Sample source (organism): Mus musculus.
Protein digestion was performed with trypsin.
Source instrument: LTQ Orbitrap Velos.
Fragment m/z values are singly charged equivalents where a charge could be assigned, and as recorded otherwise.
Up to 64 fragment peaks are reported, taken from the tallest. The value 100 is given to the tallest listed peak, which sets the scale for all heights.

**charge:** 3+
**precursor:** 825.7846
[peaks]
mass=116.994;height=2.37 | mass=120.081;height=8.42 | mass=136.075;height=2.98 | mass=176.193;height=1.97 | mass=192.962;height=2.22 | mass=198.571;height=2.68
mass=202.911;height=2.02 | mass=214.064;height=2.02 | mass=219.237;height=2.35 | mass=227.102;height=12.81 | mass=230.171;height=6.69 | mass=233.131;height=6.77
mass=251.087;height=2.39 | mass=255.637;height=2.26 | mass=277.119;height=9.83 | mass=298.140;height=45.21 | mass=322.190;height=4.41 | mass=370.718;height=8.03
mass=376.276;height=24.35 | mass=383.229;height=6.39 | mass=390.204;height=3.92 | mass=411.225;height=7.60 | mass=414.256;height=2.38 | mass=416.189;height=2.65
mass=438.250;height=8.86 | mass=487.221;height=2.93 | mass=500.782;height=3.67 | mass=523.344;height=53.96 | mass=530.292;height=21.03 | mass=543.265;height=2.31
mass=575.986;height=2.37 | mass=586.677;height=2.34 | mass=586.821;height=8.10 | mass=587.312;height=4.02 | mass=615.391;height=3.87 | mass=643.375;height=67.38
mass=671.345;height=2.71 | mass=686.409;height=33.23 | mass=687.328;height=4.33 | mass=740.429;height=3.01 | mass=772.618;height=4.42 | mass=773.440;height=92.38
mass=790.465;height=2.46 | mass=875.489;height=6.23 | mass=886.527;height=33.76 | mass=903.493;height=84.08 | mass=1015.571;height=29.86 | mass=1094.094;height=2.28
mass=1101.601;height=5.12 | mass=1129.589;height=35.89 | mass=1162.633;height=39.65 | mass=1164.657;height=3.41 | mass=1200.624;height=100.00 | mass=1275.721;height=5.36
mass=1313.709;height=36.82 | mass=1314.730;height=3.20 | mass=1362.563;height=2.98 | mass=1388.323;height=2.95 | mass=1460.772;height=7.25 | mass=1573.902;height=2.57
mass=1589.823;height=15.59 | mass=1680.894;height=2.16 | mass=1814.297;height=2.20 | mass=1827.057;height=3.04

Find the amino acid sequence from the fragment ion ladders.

Precursor record: m/z 825.7846 | charge 3+ | neutral mass 2474.332 Da.

y ladder (C-terminus first), start = water + proton (19.018):
y1 376.276: +357.258 = K(+229.16)
y2 523.344: +147.068 = F
y3 686.409: +163.065 = Y
y4 773.440: +87.031 = S
y5 886.527: +113.087 = L/I
y6 1015.571: +129.044 = E
y7 1162.633: +147.062 = F
y8 1275.721: +113.088 = L/I
From: last y ion; to: whole peptide (MH+); difference: 1199.62 = an open gap

b series, read from the N-terminus, starting from a proton (1.007):
b2 530.292: +529.285 = a gap, perhaps H + Y, or N + W, after taking off the terminal +229.16
b3 643.375: +113.083 = L/I
b4 740.429: +97.054 = P
b5 903.493: +163.064 = Y
b7 1129.589: +226.096 = a gap, perhaps E + P
b8 1200.624: +71.035 = A
b9 1313.709: +113.085 = L/I
b10 1460.772: +147.063 = F
b11 1589.823: +129.051 = E

These singly charged ions give only part of the sequence: <gap 529.285>LPY<gap 226.096>ALFELSYFK(tmt). L stands for leucine or isoleucine, which have the same mass.

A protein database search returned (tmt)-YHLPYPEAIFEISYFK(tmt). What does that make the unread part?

- (tmt)-YH: calculated 529.285, observed 529.285
- PE: calculated 226.095, observed 226.096
The peptide's calculated mass is 2474.329 Da.

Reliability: 99%
Peak identities: F immonium (120.08), Y immonium (136.08), int(PE) (227.10), cleaved tag (230.17), int(FE) (277.12), int(PEA) (298.14), b(3) 2+ (322.19), b(4) 2+ (370.72), y(1) (376.28), int(IFE) (390.20), int(PEAI) (411.23), int(PYPE) (487.22), b(6) 2+ (500.78), y(2) (523.34), b(2) (530.29), b(3) (643.38), y(3) (686.41), b(4) (740.43), y(4) (773.44), y(5) (886.53), b(5) (903.49), y(6) (1015.57), b(7) (1129.59), y(7) (1162.63), b(8) (1200.62), y(8) (1275.72), b(9) (1313.71), b(10) (1460.77), b(11) (1589.82)